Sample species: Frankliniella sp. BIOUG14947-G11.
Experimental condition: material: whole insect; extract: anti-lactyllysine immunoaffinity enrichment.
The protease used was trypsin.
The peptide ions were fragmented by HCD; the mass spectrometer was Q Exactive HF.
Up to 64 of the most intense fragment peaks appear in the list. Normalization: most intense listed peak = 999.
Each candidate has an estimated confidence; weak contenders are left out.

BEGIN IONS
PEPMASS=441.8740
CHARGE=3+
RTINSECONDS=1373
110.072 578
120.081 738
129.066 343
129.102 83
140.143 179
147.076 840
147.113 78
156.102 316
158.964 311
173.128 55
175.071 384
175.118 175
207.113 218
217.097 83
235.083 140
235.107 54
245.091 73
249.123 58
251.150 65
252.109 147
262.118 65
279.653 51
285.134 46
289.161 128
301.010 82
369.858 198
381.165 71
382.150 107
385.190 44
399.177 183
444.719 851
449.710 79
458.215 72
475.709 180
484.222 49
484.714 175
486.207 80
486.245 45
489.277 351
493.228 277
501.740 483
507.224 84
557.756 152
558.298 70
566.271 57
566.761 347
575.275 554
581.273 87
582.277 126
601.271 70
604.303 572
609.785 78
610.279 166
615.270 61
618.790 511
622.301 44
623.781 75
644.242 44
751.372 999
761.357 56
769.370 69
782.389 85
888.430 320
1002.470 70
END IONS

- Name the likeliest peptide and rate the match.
  1) SSFNHFDK[+72.0211]NR | probable

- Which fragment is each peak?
  - 110.072: immonium H
- 120.081: immonium F
- 147.076: a2
- 175.071: b2
- 175.118: y1
- 207.113: int(SF-CO)
- 217.097: int(SF-H2O)
- 235.107: int(SF)
- 252.109: int(NH)
- 262.118: int(FN)
- 285.134: int(HF)
- 289.161: y2
- 399.177: int(FNH)
- 444.719: y6++
- 486.207: int(SFNH)
- 489.277: y3
- 493.228: y7-NH3++
- 501.740: y7++
- 566.271: y8-H2O++
- 566.761: y8-NH3++
- 575.275: y8++
- 604.303: y4
- 609.785: y9-H2O++
- 610.279: y9-NH3++
- 618.790: y9++
- 751.372: y5
- 888.430: y6
- 1002.470: y7